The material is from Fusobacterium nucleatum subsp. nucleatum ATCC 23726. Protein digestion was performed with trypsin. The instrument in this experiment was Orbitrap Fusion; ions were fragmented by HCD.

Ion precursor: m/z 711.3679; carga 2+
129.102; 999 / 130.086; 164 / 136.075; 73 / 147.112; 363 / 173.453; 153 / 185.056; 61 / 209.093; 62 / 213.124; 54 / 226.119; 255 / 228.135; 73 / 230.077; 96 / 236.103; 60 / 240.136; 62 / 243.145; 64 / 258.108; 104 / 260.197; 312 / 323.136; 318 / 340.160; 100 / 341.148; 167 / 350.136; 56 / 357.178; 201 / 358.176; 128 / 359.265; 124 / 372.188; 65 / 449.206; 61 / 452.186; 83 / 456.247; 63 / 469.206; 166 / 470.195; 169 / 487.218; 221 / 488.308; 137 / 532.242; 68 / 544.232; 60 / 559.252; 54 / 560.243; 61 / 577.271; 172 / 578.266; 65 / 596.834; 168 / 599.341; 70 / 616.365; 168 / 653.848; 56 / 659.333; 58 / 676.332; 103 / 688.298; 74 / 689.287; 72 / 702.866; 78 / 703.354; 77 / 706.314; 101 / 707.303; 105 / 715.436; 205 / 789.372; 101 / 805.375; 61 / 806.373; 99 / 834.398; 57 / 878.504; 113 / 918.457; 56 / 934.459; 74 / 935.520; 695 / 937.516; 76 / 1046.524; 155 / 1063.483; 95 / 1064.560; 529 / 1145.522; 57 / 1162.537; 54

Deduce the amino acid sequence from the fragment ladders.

In neutral form, the 2+ precursor at m/z 711.3679 has a mass of 1420.721 Da.

We read the y series from the C-terminus, starting from water plus a proton (19.018):
y1 147.112: +128.094 = K
y2 260.197: +113.085 = L/I
y3 359.265: +99.068 = V
y4 488.308: +129.043 = E
y5 616.365: +128.057 = Q
y6 715.436: +99.071 = V
y7 878.504: +163.068 = Y
y8 935.520: +57.016 = G
y9 1064.560: +129.040 = E
Spacing between the final y ion and MH+: 357.17 = a gap that this step does not resolve

The b-ion series, read from the N-terminus, with a start of 1.007 (one proton):
b2 230.077: +229.070 = a gap that may be D + N (this step gives no order)
b3 358.176: +128.099 = K
b4 487.218: +129.042 = E
b5 544.232: +57.014 = G
b6 707.303: +163.071 = Y
b7 806.373: +99.070 = V
b9 1063.483: +257.110 = a gap that may be A + W, or E + Q (this step gives no order)
b10 1162.537: +99.054 = V
Subtract the last b ion from the whole peptide (MH+, less water): 241.18 = a gap that may be K + L/I (this step gives no order)

From these steps alone: <gap 229.070>KEGYVQEVLK. I and L are not distinguished.

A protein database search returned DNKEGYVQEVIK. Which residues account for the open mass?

- DN: calculated 229.070, observed 229.070
Whole peptide: calculated 1420.720 Da, measured 1420.721.

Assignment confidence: high
Identified fragments:
- y1-H2O, 129.102
- y1-NH3, 130.086
- imm. Y, 136.075
- y1, 147.112
- int VQ, 228.135
- b2, 230.077
- int NK, 243.145
- int QE, 258.108
- y2, 260.197
- b3-H2O, 340.160
- b3-NH3, 341.148
- int EGY, 350.136
- int VQE, 357.178
- b3, 358.176
- y3, 359.265
- int NKE, 372.188
- int EGYV, 449.206
- int VQEV, 456.247
- b4-H2O, 469.206
- b4-NH3, 470.195
- b4, 487.218
- y4, 488.308
- b9 2+, 532.242
- b5, 544.232
- y10 2+, 596.834
- y5-NH3, 599.341
- y5, 616.365
- y11 2+, 653.848
- b6-H2O, 689.287
- p-NH3 2+, 702.866
- b6, 707.303
- y6, 715.436
- b7, 806.373
- y7, 878.504
- y8, 935.520
- b9, 1063.483
- y9, 1064.560
- b10-NH3, 1145.522
- b10, 1162.537